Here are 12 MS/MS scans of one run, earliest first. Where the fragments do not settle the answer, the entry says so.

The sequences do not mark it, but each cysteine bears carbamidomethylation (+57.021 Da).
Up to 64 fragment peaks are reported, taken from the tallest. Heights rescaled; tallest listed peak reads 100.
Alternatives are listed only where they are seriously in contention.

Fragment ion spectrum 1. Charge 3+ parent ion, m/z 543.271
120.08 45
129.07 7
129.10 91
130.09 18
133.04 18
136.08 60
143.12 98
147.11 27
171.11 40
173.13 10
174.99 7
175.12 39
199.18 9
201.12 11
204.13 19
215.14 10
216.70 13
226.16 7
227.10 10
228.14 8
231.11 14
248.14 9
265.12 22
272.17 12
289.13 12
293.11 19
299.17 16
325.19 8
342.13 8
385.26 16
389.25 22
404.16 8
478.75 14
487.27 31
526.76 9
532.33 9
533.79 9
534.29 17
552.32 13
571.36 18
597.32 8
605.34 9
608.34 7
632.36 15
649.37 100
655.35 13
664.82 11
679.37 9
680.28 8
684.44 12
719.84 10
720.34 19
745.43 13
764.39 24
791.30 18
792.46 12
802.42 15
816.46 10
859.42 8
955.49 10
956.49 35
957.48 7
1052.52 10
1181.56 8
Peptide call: AVQFECKDPYTIR with an M+1 precursor
Confidence: 0.99
Mods: only the fixed ones | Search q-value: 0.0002 | Source protein: EF-hand domain-containing protein (QR46_0689, A0A132NYX5) | Protein positions: 831-843
Fragment assignments: 120.08 (immonium F) | 133.04 (immonium C(cam)) | 136.08 (immonium Y) | 143.12 (a2) | 171.11 (b2) | 175.12 (y1) | 215.14 (int TI) | 228.14 (int VQ) | 265.12 (int YT) | 289.13 (int CK) | 299.17 (b3) | 325.19 (y5(2+)) | 389.25 (y3) | 404.16 (int CKD) | 526.76 (y8(2+)) | 552.32 (y4) | 649.37 (y5) | 664.82 (y10(2+)) | 719.84 (y11-H2O(2+)) | 720.34 (y11-NH3(2+)) | 764.39 (y6) | 1052.52 (y8) | 1181.56 (y9)

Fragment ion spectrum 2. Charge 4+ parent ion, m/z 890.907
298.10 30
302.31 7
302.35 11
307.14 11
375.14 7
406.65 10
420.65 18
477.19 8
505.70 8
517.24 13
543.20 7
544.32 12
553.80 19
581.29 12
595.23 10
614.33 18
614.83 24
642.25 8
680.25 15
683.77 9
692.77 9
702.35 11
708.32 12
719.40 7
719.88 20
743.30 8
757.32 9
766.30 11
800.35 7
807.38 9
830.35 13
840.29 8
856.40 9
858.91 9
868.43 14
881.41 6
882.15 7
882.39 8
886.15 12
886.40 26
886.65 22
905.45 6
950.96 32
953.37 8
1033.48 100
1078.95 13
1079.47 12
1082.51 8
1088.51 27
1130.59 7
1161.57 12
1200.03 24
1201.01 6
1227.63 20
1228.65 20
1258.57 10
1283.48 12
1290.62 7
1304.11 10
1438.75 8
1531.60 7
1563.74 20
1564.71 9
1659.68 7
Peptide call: HCSTGHCIGTGDTFKPSPTDLEKPEVLCQCK with an M+1 precursor
Confidence: 0.99
Mods: only the fixed ones | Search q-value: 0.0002
Fragment assignments: 298.10 (b2) | 307.14 (y2) | 420.65 (b7(2+)) | 477.19 (b8(2+)) | 505.70 (b9(2+)) | 517.24 (y8(2+)) | 543.20 (b5) | 581.29 (y9(2+)) | 595.23 (y4) | 642.25 (b12(2+)) | 680.25 (b6) | 683.77 (b13-H2O(2+)) | 692.77 (b13(2+)) | 702.35 (y11(2+)) | 708.32 (y5) | 766.30 (b14(2+)) | 800.35 (b22(3+)) | 807.38 (y6) | 830.35 (b15(2+)) | 840.29 (b7) | 858.91 (y14(2+)) | 886.15 (p-H2O(4+)) | 886.40 (p-NH3(4+)) | 886.65 (p-NH3(4+) M+1) | 950.96 (y16(2+)) | 953.37 (b8) | 1033.48 (y8) | 1078.95 (b20(2+)) | 1161.57 (y9) | 1200.03 (b22(2+)) | 1283.48 (b12) | 1290.62 (y10) | 1304.11 (y23(2+)) | 1531.60 (b14) | 1659.68 (b15)

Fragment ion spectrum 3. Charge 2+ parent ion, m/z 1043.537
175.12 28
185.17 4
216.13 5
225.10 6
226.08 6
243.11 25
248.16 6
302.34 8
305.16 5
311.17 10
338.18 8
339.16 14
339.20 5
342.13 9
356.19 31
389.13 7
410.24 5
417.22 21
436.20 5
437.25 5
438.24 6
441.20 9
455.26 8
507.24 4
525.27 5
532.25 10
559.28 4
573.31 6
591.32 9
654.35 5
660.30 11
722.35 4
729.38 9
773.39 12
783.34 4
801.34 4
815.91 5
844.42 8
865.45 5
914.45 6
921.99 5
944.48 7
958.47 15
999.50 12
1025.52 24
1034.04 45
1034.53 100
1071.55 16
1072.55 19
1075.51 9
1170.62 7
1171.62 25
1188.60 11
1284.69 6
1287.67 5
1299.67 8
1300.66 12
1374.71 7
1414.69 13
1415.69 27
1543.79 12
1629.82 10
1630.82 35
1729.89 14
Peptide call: QNIVSKDEVLNALQDQNR with an M+2 precursor
Confidence: 0.65
Not ruled out: QNIVSKDEVLN[Deamidated]ALQDQNR with an M+1 precursor - 0.30
The 1 Da shift has two readings: isotope or deamidation.
Source protein: Protein 21.1 (QR46_0232, A0A132P0C5) | Protein positions: 381-398
Fragment assignments, assuming the first: 175.12 (y1) | 216.13 (int SK) | 225.10 (b2-H2O) | 226.08 (b2-NH3) | 243.11 (b2) | 338.18 (b3-H2O) | 339.16 (b3-NH3) | 356.19 (b3) | 417.22 (y3) | 437.25 (b4-H2O) | 438.24 (b4-NH3) | 455.26 (b4) | 532.25 (y4) | 660.30 (y5) | 773.39 (y6) | 844.42 (y7) | 914.45 (b8) | 958.47 (y8) | 1034.04 (p-NH3(2+)) | 1034.53 (p-NH3(2+) M+1) | 1071.55 (y9) | 1072.55 (y9 M+1) | 1170.62 (y10) | 1171.62 (y10 M+1) | 1299.67 (y11) | 1300.66 (y11 M+1) | 1414.69 (y12) | 1415.69 (y12 M+1) | 1629.82 (y14) | 1630.82 (y14 M+1)

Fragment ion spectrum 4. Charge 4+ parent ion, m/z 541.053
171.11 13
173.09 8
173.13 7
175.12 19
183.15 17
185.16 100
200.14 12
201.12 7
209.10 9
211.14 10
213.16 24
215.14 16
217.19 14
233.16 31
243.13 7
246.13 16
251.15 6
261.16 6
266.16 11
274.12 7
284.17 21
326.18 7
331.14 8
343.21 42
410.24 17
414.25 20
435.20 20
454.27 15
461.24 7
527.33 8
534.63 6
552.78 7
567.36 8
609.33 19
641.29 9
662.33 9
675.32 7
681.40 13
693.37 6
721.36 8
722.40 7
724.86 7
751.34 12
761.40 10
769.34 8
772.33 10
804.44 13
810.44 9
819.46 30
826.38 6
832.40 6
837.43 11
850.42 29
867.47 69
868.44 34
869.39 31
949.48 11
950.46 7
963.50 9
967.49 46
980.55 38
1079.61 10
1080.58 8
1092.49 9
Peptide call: LVTLHDQSSVVLGENLGLHK with an M+2 precursor
Confidence: 0.90
Mods: none | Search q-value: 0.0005 | Source protein: Axoneme-associated protein GASP-180 (QR46_2107, A0A132NUY5) | Protein positions: 245-264
Fragment assignments: 185.16 (a2) | 213.16 (b2) | 266.16 (y2-H2O) | 284.17 (y2) | 454.27 (y4) | 567.36 (y5) | 681.40 (y6) | 810.44 (y7) | 867.47 (y8) | 963.50 (b9-H2O) | 980.55 (y9) | 1079.61 (y10) | 1080.58 (b10)

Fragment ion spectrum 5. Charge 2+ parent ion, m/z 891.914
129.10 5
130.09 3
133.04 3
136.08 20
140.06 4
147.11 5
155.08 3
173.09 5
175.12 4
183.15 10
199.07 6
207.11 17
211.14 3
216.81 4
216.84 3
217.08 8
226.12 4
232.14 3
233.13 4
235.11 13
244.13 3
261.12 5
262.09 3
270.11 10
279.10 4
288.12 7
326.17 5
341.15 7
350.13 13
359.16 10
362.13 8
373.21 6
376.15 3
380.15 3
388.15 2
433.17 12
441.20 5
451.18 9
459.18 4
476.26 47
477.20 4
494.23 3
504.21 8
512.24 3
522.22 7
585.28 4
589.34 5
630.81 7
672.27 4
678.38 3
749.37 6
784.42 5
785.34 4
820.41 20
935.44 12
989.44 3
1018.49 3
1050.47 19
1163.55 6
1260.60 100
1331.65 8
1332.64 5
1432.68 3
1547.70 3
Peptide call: AYDTAPIDDACIPFGR with an M+1 precursor
Confidence: 0.99
Mods: only the fixed ones | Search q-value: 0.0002
Fragment assignments: 133.04 (immonium C(cam)) | 136.08 (immonium Y) | 155.08 (int TA-H2O) | 173.09 (int TA) | 175.12 (y1) | 183.15 (int PI-CO) | 199.07 (int DT-H2O) | 207.11 (a2) | 211.14 (int PI) | 217.08 (int DT) | 232.14 (y2) | 235.11 (b2) | 270.11 (int DTA-H2O) | 279.10 (int YD) | 288.12 (int DTA) | 326.17 (int PID) | 350.13 (b3) | 362.13 (int YDT-H2O) | 380.15 (int YDT) | 433.17 (b4-H2O) | 441.20 (int PIDD) | 451.18 (b4) | 476.26 (y4) | 494.23 (a5) | 504.21 (b5-H2O) | 512.24 (int PIDDA) | 522.22 (b5) | 589.34 (y5) | 630.81 (y11(2+)) | 672.27 (int PIDDAC) | 749.37 (y6) | 820.41 (y7) | 935.44 (y8) | 1050.47 (y9) | 1163.55 (y10) | 1260.60 (y11) | 1331.65 (y12) | 1432.68 (y13) | 1547.70 (y14)

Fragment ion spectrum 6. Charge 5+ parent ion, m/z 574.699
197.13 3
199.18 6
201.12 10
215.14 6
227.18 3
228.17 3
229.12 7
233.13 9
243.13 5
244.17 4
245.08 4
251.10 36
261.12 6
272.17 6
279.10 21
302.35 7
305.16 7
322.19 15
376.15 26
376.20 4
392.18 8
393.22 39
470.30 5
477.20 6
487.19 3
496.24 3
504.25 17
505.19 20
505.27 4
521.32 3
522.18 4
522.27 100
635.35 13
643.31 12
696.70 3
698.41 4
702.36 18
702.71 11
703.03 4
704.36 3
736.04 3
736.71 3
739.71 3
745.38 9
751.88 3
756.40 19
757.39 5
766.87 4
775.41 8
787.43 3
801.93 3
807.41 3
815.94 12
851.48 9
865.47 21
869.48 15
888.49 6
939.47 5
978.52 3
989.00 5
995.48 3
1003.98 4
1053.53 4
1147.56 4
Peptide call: KVELIDYEHLRPHVPYDEIEAFR with an M+1 precursor
Confidence: 0.90
Mods: none | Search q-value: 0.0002
Fragment assignments: 197.13 (int VP) | 199.18 (int LI-CO) | 201.12 (int VE-CO) | 215.14 (int EL-CO) | 227.18 (int LI) | 228.17 (b2) | 229.12 (int VE) | 233.13 (int PY-CO) | 243.13 (int EL) | 245.08 (int DE) | 251.10 (int DY-CO) | 261.12 (int PY) | 279.10 (int DY) | 305.16 (y2-NH3) | 322.19 (y2) | 376.15 (int PYD) | 376.20 (y3-NH3) | 392.18 (int IDY) | 393.22 (y3) | 470.30 (b4) | 504.25 (y4-H2O) | 505.27 (int LIDY) | 522.27 (y4) | 635.35 (y5) | 698.41 (b6) | 702.36 (b17(3+)) | 745.38 (b18(3+)) | 815.94 (b13(2+)) | 865.47 (b14(2+))

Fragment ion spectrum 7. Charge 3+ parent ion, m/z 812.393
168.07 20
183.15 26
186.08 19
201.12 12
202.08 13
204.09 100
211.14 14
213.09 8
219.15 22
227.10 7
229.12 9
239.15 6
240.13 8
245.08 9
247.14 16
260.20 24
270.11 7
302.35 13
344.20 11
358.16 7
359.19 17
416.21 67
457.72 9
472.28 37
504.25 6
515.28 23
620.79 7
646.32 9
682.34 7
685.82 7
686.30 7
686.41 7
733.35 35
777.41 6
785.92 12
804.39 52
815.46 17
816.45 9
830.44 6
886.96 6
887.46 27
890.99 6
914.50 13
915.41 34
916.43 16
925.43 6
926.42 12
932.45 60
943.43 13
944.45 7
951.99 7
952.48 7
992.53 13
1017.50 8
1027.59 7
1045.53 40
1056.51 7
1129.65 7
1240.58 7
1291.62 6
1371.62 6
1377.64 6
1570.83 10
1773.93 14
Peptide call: QKEAELDELSNMIQASMVGPDK with an M+2 precursor
Confidence: 0.90
Mods: none | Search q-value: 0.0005
Fragment assignments: 201.12 (int LS) | 202.08 (int SN) | 213.09 (int PD) | 229.12 (int LD) | 239.15 (b2-H2O) | 240.13 (b2-NH3) | 245.08 (int DE) | 270.11 (int GPD) | 358.16 (int ELD) | 359.19 (y3) | 416.21 (y4) | 457.72 (y9-H2O(2+)) | 515.28 (y5) | 620.79 (b11-NH3(2+)) | 646.32 (y6) | 682.34 (b6-NH3) | 685.82 (b12-H2O(2+)) | 686.30 (b12-NH3(2+)) | 733.35 (y7) | 804.39 (y8) | 925.43 (b8-H2O) | 926.42 (b8-NH3) | 932.45 (y9) | 943.43 (b8) | 1045.53 (y10) | 1056.51 (b9) | 1377.64 (y13)

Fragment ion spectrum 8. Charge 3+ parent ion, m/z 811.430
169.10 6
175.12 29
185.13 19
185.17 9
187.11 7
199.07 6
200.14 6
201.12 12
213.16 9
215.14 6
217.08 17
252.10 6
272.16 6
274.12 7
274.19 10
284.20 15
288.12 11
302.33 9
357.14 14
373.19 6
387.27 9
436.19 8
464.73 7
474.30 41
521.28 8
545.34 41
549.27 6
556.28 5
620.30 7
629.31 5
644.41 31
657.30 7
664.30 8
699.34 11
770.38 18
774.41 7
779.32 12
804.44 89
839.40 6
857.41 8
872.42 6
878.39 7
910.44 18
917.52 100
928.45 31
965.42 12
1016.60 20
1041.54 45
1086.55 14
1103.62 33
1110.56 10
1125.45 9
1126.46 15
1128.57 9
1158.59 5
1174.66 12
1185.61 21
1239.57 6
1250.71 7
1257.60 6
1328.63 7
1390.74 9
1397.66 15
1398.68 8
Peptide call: YLHENISAISEASVLCVASLVR with an M+1 precursor
Confidence: 0.99
Mods: only the fixed ones | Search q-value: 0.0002
Fragment assignments: 169.10 (int SV-H2O) | 175.12 (y1) | 185.13 (int AI) | 185.17 (int VL-CO) | 187.11 (int SV) | 199.07 (int SE-H2O) | 201.12 (int IS) | 213.16 (int VL) | 217.08 (int SE) | 272.16 (int ISA) | 274.12 (int LC) | 274.19 (y2) | 288.12 (int SEA) | 373.19 (int VLC) | 387.27 (y3) | 464.73 (b8(2+)) | 474.30 (y4) | 545.34 (y5) | 620.30 (b11-H2O(2+)) | 629.31 (b11(2+)) | 644.41 (y6) | 657.30 (b5) | 699.34 (b13-H2O(2+)) | 770.38 (b6) | 804.44 (y7) | 839.40 (b7-H2O) | 857.41 (b7) | 910.44 (b8-H2O) | 917.52 (y8) | 928.45 (b8) | 1016.60 (y9) | 1041.54 (b9) | 1103.62 (y10) | 1110.56 (b10-H2O) | 1128.57 (b10) | 1174.66 (y11) | 1257.60 (b11) | 1390.74 (y13) | 1397.66 (b13-H2O)

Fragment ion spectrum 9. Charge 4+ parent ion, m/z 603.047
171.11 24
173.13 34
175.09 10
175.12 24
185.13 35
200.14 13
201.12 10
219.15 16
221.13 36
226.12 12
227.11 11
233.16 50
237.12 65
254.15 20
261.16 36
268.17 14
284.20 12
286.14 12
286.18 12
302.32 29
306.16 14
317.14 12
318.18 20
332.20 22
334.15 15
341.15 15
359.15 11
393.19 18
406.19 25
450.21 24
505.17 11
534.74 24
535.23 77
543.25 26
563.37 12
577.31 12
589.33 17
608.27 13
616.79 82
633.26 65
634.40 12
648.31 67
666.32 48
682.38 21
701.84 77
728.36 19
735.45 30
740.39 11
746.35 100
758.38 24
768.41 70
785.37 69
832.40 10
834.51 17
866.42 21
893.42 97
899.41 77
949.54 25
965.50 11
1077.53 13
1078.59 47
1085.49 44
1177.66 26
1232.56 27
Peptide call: KDGCTALFLAVFWNHIECAR with an M+1 precursor
Confidence: 0.99
Mods: only the fixed ones | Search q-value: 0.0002
Fragment assignments: 171.11 (int AV) | 175.12 (y1) | 185.13 (int AL) | 226.12 (b2-H2O) | 227.11 (b2-NH3) | 233.16 (int LF-CO) | 261.16 (int LF) | 268.17 (int TAL-H2O) | 284.20 (int LAV) | 286.18 (int TAL) | 306.16 (int FW-CO) | 317.14 (b6(2+)) | 318.18 (int AVF) | 332.20 (int ALF) | 334.15 (int FW) | 393.19 (y6(2+)) | 406.19 (y3) | 450.21 (y7(2+)) | 534.74 (y8-NH3(2+)) | 535.23 (y4) | 543.25 (y8(2+)) | 608.27 (y9-NH3(2+)) | 616.79 (y9(2+)) | 633.26 (b6) | 648.31 (y5) | 666.32 (y10(2+)) | 701.84 (y11(2+)) | 746.35 (b7) | 758.38 (y12(2+)) | 785.37 (y6) | 893.42 (b8) | 899.41 (y7) | 965.50 (y16-H2O(2+)) | 1077.53 (b10) | 1085.49 (y8) | 1232.56 (y9)

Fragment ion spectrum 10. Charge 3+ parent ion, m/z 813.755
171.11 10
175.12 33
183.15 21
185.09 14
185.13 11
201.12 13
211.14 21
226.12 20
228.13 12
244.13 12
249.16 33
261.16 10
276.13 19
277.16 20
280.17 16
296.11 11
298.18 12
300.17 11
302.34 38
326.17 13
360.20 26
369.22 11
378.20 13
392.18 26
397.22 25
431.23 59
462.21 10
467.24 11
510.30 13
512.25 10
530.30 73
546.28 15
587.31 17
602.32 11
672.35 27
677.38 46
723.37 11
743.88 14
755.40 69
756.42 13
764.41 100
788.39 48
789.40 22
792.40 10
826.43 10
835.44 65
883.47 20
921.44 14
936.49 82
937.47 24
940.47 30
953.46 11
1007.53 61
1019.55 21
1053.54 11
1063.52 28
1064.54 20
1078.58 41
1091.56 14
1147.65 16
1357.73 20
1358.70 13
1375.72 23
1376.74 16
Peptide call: IYDPLWFQPSLAATASFVAANR with an M+1 precursor
Confidence: 0.99
Mods: none | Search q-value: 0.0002
Fragment assignments: 171.11 (int VA) | 175.12 (y1) | 183.15 (int PL-CO) | 185.09 (int PS) | 185.13 (int LA) | 201.12 (int SL) | 211.14 (int PL) | 226.12 (int QP) | 244.13 (int AAT) | 249.16 (a2) | 276.13 (int FQ) | 277.16 (b2) | 300.17 (int LW) | 326.17 (int DPL) | 360.20 (y3) | 392.18 (b3) | 397.22 (int PLW) | 431.23 (y4) | 462.21 (int WFQ) | 512.25 (int DPLW) | 530.30 (y5) | 602.32 (b5) | 672.35 (int PLWFQ) | 677.38 (y6) | 743.88 (y15-NH3(2+)) | 764.41 (y7) | 788.39 (b6) | 835.44 (y8) | 936.49 (y9) | 1007.53 (y10) | 1063.52 (b8) | 1078.58 (y11) | 1357.73 (y14-H2O) | 1358.70 (y14-NH3) | 1375.72 (y14)

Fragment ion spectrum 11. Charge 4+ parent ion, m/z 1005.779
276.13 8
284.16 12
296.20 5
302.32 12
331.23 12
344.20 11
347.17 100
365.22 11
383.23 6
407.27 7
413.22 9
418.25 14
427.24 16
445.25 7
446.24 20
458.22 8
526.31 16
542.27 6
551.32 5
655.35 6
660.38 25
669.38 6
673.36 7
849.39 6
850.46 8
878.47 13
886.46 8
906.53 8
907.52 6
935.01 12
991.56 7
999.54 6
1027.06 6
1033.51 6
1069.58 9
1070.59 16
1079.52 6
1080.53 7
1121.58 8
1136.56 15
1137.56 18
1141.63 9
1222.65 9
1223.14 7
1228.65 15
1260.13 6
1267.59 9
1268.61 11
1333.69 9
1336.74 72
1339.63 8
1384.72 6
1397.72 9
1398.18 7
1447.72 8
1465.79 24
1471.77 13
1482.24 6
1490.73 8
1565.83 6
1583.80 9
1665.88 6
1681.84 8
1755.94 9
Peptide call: none found

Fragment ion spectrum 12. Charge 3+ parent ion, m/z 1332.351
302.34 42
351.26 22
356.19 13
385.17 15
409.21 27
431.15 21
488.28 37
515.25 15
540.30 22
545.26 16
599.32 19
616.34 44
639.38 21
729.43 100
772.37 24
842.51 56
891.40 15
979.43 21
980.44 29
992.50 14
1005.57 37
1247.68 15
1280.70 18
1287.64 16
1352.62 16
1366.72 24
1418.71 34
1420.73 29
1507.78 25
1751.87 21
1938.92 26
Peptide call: TAQDLSGVSLEGFLPISEIVWDESSSQLYILQNINK with an M+1 precursor
Confidence: 0.90
Mods: none | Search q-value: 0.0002
Fragment assignments: 356.19 (int LQN) | 431.15 (int WDE) | 488.28 (y4) | 540.30 (int PISEI) | 599.32 (y5-NH3) | 616.34 (y5) | 729.43 (y6) | 772.37 (b8) | 842.51 (y7) | 1005.57 (y8) | 1418.71 (b14) | 1507.78 (y13) | 1751.87 (y15)

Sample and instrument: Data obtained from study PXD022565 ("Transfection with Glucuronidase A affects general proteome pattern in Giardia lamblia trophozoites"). Sample origin: Giardia duodenalis assemblage B. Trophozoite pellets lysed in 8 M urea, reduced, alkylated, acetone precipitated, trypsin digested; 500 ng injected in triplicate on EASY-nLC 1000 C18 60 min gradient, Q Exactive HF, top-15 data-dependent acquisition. Cleaved with trypsin. Data were collected with HCD fragmentation on Q Exactive HF.